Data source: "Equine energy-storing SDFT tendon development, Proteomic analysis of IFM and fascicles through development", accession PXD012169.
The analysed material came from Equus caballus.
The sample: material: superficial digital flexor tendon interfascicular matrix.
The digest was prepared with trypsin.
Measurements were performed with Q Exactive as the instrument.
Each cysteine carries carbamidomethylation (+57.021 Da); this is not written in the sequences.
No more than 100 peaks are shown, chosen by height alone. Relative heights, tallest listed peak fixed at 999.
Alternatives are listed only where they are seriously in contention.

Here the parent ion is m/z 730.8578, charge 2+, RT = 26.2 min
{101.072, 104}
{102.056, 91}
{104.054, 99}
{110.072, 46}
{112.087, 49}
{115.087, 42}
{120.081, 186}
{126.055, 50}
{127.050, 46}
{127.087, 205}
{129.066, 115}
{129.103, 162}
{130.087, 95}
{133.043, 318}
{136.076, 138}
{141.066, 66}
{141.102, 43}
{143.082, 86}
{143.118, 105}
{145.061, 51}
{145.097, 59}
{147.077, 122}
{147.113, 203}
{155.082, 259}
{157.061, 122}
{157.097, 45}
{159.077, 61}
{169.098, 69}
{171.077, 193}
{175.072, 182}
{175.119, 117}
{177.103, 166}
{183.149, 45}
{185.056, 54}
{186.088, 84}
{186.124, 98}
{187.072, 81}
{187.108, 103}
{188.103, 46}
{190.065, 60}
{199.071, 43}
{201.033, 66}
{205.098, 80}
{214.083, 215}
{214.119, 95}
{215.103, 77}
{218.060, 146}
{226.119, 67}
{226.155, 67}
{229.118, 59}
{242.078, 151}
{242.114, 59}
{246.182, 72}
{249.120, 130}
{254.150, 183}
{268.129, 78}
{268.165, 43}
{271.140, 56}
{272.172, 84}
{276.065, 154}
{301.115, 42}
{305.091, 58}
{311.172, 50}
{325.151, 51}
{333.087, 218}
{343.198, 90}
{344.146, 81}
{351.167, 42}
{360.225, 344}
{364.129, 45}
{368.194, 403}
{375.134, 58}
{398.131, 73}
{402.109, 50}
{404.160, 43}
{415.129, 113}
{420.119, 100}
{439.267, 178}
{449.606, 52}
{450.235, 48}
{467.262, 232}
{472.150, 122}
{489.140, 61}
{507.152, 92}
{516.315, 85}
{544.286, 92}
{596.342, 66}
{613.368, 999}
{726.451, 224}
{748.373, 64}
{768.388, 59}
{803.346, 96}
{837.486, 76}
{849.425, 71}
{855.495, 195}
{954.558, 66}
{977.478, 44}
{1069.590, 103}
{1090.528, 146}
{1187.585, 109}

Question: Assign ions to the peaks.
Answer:
imm E 102.056
y1-H2O 129.103
y1-NH3 130.087
imm C(cam) 133.043
a2 147.077
y1 147.113
b2-H2O 157.061
b2 175.072
b3-H2O 214.083
y2 246.182
internal PGV 254.150
internal LPG 268.165
internal GVN 271.140
internal SGC 305.091
internal GCD 333.087
y3-NH3 343.198
internal DVE 344.146
y3 360.225
internal PGVN 368.194
internal CDV 375.134
internal SGCD 420.119
internal PGVNV 467.262
b5-H2O 489.140
b5 507.152
y5 516.315
y6-NH3 596.342
y6 613.368
y7 726.451
y8-H2O 837.486
y8 855.495
y9 954.558
y10 1069.590

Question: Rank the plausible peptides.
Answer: {"SSGCDVELPGVNVK": "very high"}

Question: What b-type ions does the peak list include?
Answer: b2 and b5.

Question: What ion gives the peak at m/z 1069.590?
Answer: At m/z 1069.590: y10, corresponding to the last 10 residues (DVELPGVNVK), charge 1+.

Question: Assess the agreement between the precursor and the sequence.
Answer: The computed m/z is 730.8561; the error is therefore +2.3 ppm.

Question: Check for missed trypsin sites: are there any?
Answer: Missed cleavages: none.